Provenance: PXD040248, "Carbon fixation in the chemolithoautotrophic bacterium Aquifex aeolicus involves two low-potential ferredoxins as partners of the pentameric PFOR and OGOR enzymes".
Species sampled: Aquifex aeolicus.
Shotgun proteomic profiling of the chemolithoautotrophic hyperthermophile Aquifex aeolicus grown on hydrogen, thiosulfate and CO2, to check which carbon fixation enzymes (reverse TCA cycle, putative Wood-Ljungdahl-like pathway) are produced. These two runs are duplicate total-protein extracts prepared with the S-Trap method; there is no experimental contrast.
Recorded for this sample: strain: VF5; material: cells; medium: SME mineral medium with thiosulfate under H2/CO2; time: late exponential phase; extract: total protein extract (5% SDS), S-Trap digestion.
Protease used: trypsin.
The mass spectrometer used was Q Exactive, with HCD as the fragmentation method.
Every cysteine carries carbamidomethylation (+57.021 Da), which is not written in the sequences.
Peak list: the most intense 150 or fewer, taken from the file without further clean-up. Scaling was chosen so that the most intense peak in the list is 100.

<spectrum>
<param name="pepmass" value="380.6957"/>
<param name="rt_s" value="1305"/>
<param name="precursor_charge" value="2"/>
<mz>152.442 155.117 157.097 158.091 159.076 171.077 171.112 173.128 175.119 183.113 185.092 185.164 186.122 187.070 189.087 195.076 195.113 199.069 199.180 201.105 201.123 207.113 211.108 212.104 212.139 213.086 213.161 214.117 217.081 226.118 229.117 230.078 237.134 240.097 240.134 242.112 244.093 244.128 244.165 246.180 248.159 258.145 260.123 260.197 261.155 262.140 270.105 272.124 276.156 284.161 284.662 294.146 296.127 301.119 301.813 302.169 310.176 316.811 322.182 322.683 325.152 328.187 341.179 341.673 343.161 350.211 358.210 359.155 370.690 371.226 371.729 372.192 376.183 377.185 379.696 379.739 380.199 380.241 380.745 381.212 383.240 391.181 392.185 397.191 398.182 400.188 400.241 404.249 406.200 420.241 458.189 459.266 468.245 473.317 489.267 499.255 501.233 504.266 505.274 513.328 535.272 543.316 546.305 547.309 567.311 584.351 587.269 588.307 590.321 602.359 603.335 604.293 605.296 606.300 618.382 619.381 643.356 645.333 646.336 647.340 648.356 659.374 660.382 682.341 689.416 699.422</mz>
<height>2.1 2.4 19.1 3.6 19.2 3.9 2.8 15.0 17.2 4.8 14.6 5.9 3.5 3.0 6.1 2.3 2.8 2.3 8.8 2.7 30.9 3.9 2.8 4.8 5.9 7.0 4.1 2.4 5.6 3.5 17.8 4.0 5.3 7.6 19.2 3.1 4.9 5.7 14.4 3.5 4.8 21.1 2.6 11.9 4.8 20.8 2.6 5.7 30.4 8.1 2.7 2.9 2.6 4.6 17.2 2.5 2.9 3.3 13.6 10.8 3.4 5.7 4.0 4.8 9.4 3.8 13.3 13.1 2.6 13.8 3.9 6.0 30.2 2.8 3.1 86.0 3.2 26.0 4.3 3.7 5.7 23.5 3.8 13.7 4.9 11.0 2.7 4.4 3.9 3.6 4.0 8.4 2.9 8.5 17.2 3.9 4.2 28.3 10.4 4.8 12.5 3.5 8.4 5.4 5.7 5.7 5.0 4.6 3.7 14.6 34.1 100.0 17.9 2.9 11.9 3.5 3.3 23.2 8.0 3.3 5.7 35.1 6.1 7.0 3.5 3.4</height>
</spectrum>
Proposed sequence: GVDINDK (good)
Modified residues: none | Chemical formula: C31H53N9O13 | Calculated mass: 759.3763 Da | Explained intensity: 21% | Bond coverage: 4 of 6 | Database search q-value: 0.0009 | Protein: DNA-directed RNA polymerase subunit beta' (rpoC, O67763) | Organism: Aquifex aeolicus | Measured neutral mass: 759.377 Da | Cleavage: one end was not made by the enzyme
Explained peaks:
m/z 262.14: y2
m/z 376.18: y3
m/z 489.27: y4
m/z 604.29: y5
m/z 157.10: b2
m/z 272.12: b3
m/z 499.26: b5
m/z 359.16: y3-17
m/z 587.27: y5-17
m/z 244.13: a3
m/z 328.19: internal VDI
m/z 343.16: internal DIN
m/z 458.19: internal DIND
m/z 377.19: y3 isotope
m/z 605.30: y5 isotope
m/z 606.30: y5 2nd isotope